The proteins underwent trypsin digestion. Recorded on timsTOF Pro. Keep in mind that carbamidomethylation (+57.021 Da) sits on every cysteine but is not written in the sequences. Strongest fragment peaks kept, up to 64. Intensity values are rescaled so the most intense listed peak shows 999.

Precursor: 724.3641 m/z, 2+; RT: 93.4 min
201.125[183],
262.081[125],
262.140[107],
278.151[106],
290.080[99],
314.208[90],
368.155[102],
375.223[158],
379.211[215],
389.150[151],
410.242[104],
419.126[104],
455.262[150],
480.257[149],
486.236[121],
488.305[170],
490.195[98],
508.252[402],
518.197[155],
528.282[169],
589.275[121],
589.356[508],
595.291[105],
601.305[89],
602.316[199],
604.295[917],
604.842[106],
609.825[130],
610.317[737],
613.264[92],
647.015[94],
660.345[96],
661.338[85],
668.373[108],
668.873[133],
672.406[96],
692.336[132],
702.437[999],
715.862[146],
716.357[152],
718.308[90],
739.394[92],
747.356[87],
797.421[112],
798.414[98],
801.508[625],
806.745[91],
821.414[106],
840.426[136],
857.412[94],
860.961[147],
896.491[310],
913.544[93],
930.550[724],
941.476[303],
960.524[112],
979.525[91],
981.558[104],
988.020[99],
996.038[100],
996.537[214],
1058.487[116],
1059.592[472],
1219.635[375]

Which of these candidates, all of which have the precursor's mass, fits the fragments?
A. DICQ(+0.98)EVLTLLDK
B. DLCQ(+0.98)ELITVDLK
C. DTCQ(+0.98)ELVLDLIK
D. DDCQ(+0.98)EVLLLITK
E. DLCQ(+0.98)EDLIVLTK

A
b and y ions with a match: 12 for A, 8 for B, 1 for C, 0 for D and 7 for E.

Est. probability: 90%
What each peak is:
262.140,y2
375.223,y3
488.305,y4
589.356,y5
702.437,y6
801.508,y7
930.550,y8
1059.592,y9
1219.635,y10
610.317,y10^2
389.150,b3
518.197,b4
601.305,y10-18^2
201.125,a2
490.195,a4
715.862,precursor-17^2
290.080,CQ(+0.98) internal
314.208,VLT internal
419.126,CQ(+0.98)E internal
716.357,precursor-17^2 isotope